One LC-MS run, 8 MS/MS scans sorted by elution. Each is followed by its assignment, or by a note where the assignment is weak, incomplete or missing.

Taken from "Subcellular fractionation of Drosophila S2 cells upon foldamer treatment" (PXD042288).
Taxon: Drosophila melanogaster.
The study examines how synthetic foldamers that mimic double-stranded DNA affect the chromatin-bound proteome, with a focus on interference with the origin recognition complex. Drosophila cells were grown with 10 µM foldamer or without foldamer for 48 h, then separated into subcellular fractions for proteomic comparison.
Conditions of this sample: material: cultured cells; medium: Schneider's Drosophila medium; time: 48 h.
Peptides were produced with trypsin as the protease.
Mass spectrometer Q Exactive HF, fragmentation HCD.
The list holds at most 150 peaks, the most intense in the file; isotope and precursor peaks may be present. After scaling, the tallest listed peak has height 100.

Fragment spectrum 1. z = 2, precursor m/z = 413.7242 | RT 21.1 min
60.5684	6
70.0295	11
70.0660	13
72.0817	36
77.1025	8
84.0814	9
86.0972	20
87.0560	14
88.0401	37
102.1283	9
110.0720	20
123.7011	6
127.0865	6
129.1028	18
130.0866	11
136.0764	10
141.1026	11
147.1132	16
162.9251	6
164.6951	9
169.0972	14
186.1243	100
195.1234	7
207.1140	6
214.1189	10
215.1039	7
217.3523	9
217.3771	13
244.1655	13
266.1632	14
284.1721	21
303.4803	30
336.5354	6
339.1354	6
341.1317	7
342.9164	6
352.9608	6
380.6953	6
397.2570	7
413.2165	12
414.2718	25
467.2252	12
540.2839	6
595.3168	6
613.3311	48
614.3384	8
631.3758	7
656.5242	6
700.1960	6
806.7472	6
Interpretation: NVDTLHK
Conf.: more likely than not
Alternative assignments: nothing close
Ions assigned:
* 147.1132 = y1 +K
* 284.1721 = y2 +H
* 397.2570 = y3 +L
* 613.3311 = y5 +DT
* 214.1189 = b2 +NV
* 129.1028 = y1-H2O
* 130.0866 = y1-NH3
* 266.1632 = y2-H2O
* 595.3168 = y5-H2O
* 87.0560 = a1
* 186.1243 = a2
* 215.1039 = internal VD
* 467.2252 = internal DTLH
* 72.0817 = immonium V
* 84.0814 = immonium K-NH3
* 86.0972 = immonium L/I
* 88.0401 = immonium D
* 110.0720 = immonium H
* 614.3384 = y5 isotope

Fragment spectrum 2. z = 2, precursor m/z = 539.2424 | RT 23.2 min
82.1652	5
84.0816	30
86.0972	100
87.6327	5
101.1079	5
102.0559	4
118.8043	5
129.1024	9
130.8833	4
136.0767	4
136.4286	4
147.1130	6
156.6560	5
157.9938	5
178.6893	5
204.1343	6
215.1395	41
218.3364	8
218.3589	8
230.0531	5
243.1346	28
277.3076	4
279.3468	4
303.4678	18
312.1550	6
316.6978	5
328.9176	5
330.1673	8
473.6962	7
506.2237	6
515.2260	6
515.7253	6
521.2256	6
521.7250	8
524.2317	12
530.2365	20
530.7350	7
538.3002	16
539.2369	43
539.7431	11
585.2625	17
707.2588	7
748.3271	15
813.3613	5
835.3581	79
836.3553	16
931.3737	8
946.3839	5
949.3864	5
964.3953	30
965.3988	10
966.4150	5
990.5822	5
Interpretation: IESDTDNQR
Conf.: less likely
Alternative assignments: nothing close
Ions assigned:
* 748.3271 = y6
* 835.3581 = y7 +S
* 964.3953 = y8 +E
* 243.1346 = b2 +IE
* 330.1673 = b3 +S
* 515.2260 = y4-NH3
* 946.3839 = y8-H2O
* 473.6962 = y8-H2O^2
* 312.1550 = b3-H2O
* 215.1395 = a2
* 530.2365 = prec-H2O^2
* 86.0972 = immonium L/I
* 102.0559 = immonium E
* 530.7350 = prec-H2O^2 isotope
* 836.3553 = y7 isotope
* 965.3988 = y8 isotope

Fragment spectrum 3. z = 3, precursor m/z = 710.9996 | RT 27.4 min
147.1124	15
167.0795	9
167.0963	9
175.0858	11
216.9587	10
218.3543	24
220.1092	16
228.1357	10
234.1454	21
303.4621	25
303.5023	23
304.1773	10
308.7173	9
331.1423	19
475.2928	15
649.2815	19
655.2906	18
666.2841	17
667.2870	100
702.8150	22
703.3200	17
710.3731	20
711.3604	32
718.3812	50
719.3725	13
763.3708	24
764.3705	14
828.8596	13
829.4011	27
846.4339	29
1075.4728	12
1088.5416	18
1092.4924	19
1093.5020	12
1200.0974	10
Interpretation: M[Oxidation]GPNGTVQNQNQQGGEQLSK
Conf.: highly likely
Alternative assignments: nothing close
Ions assigned:
* 147.1124 = y1 +K
* 234.1454 = y2 +S
* 475.2928 = y4 +QL
* 718.3812 = y7 +GGE
* 846.4339 = y8 +Q
* 1088.5416 = y10 +NQ
* 829.4011 = y8-NH3
* 655.2906 = b7-H2O
* 1093.5020 = b11-CH4SO

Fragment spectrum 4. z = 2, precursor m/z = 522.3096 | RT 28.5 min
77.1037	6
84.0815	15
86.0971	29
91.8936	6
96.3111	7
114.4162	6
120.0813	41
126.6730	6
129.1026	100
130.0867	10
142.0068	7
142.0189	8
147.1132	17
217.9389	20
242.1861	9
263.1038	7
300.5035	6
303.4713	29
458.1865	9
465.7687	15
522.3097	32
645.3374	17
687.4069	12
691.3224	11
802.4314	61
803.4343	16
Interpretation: LKDEVNVVK
Conf.: highly likely
Alternative assignments: nothing close
Ions assigned:
* 147.1132 = y1 +K
* 687.4069 = y6
* 802.4314 = y7 +D
* 465.7687 = y8^2 +K
* 242.1861 = b2 +LK
* 129.1026 = y1-H2O
* 130.0867 = y1-NH3
* 522.3097 = prec^2
* 458.1865 = internal DEVN
* 84.0815 = immonium K-NH3
* 86.0971 = immonium L/I
* 803.4343 = y7 isotope

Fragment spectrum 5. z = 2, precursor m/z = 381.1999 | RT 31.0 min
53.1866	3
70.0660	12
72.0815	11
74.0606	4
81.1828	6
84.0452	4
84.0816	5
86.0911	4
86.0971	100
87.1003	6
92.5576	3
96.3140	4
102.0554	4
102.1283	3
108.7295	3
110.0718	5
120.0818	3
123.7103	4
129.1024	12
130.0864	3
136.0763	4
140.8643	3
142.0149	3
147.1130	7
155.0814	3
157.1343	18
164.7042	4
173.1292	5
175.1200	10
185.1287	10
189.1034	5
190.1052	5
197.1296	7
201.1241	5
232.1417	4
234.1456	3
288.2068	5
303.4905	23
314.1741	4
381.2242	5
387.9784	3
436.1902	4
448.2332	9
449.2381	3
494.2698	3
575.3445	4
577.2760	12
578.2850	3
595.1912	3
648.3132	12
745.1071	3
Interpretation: LAEMAAR
Conf.: less likely
Alternative assignments: nothing close
Ions assigned:
* 175.1200 = y1 +R
* 448.2332 = y4 +MAA
* 577.2760 = y5 +E
* 648.3132 = y6 +A
* 185.1287 = b2 +LA
* 314.1741 = b3 +E
* 157.1343 = a2
* 84.0452 = immonium E-H2O
* 86.0971 = immonium L/I
* 102.0554 = immonium E
* 87.1003 = immonium L/I isotope
* 449.2381 = y4 isotope

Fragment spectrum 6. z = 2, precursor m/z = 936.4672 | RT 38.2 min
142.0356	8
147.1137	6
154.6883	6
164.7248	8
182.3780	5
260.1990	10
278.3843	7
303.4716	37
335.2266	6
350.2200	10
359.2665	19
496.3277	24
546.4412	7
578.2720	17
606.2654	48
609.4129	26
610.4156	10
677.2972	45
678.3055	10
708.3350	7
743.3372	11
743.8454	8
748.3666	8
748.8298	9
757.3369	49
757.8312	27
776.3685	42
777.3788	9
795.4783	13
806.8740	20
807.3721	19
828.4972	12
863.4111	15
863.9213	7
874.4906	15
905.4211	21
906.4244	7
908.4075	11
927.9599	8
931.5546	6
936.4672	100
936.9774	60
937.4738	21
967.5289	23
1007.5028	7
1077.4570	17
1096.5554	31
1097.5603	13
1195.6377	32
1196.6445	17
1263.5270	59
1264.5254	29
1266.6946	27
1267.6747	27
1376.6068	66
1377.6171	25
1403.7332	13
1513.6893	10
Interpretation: unassigned

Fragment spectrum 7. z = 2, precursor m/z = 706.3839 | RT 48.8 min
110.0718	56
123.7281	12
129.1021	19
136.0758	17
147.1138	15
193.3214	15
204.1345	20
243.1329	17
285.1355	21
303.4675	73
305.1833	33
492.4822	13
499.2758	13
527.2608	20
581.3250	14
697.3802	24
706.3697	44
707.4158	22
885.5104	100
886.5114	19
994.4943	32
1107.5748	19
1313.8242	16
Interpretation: unidentified

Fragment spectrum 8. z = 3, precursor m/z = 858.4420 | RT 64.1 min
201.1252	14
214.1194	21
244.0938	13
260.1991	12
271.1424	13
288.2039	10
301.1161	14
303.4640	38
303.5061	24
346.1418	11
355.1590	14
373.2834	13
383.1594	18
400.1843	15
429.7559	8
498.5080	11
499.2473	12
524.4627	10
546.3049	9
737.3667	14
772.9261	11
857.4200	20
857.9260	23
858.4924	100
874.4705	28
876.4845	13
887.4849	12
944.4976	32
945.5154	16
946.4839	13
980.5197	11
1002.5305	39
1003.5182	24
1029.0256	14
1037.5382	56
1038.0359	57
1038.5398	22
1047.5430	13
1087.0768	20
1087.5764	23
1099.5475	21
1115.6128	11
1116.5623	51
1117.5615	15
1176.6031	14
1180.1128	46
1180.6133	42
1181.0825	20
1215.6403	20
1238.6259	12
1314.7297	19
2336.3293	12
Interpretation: unassigned